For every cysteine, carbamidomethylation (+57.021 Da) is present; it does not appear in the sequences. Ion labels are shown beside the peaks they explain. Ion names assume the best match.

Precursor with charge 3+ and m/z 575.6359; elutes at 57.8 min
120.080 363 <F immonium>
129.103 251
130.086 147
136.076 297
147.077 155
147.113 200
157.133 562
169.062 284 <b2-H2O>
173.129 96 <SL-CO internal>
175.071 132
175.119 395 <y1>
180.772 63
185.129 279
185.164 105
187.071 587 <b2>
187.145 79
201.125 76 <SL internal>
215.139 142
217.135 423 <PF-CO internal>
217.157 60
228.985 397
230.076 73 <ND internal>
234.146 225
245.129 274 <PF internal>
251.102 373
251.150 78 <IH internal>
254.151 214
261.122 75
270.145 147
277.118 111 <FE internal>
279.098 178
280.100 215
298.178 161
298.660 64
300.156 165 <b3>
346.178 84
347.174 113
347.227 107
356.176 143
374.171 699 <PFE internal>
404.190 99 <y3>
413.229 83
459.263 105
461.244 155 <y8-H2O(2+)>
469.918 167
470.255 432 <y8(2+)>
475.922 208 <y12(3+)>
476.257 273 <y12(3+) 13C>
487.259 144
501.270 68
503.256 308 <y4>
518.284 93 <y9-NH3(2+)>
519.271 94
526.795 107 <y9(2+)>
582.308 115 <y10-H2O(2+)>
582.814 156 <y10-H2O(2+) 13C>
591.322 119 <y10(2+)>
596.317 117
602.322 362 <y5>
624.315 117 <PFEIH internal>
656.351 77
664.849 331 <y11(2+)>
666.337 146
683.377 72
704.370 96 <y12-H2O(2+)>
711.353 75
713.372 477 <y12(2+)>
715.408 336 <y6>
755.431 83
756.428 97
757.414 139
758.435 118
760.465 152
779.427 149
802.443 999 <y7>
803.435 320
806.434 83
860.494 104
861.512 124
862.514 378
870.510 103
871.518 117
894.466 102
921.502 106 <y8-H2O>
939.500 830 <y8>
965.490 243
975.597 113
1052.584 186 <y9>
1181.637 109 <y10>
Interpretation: EGIPFEIHSLVVNDR
P(correct): 99%
Close rivals: none close
Modifications: none | Mass error: -2.0 ppm | Intensity explained: 53% | Bonds covered: 12 of 14 | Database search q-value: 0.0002 | Measured neutral mass: 1723.886 Da | Order taken from the database: E1-G2, N13-D14

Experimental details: Experimental condition: organism: Metallosphaera javensis; material: whole cells; treatment: none (host monoculture). Peptides were generated by digestion with trypsin. Fragmentation: HCD; instrument: Orbitrap Exploris 480.